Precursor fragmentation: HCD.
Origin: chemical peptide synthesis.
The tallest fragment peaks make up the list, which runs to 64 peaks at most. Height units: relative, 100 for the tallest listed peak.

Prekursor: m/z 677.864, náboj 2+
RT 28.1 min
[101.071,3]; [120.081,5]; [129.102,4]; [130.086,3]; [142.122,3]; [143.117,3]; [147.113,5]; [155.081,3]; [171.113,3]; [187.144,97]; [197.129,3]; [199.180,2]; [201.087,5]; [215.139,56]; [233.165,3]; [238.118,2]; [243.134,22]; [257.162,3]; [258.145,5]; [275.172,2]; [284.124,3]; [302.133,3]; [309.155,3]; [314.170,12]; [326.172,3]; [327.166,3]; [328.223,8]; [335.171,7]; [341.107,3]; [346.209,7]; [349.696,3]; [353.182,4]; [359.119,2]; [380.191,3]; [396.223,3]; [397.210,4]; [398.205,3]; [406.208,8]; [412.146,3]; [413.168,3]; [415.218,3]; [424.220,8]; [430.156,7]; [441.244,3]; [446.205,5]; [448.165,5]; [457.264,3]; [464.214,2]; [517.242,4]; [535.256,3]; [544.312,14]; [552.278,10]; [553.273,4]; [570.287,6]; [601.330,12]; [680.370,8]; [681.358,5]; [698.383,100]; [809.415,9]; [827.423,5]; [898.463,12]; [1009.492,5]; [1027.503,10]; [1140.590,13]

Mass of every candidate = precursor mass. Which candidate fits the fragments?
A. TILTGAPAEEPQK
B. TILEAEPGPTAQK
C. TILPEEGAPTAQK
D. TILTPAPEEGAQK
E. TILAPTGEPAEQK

Best fit: B

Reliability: 0.99
Peak identities:
| m/z | ion |
|---|---|
| 698.383 | y7+ |
| 187.144 | a2+ |
| 215.139 | b2+ |
| 243.134 | LE internal |
| 544.312 | y5+ |
| 1140.590 | y11+ |
| 314.170 | LEA internal |
| 601.330 | y6+ |
| 898.463 | y9+ |
| 552.278 | PGPTAQ internal |
| 1027.503 | y10+ |
| 809.415 | y8-H2O+ |
| 328.223 | b3+ |
| 680.370 | y7-H2O+ |
| 424.220 | PGPTA internal |
| 346.209 | y3+ |
| 827.423 | y8+ |
| 258.145 | y2-NH3+ |
| 1009.492 | y10-H2O+ |
| 681.358 | y7-NH3+ |
| 147.113 | y1+ |
| 201.087 | EA internal |
| 129.102 | y1-H2O+ |
| 353.182 | PGPT internal |
| 101.071 | Q immonium |
| 284.124 | EPG internal |
| 349.696 | y7++ |
| 398.205 | PTAQ internal |
| 155.081 | PG internal |
| 457.264 | b4+ |
| 257.162 | y2-H2O+ |
| 327.166 | GPTA internal |
| 130.086 | y1-NH3+ |
| 197.129 | b2-H2O+ |
| 275.172 | y2+ |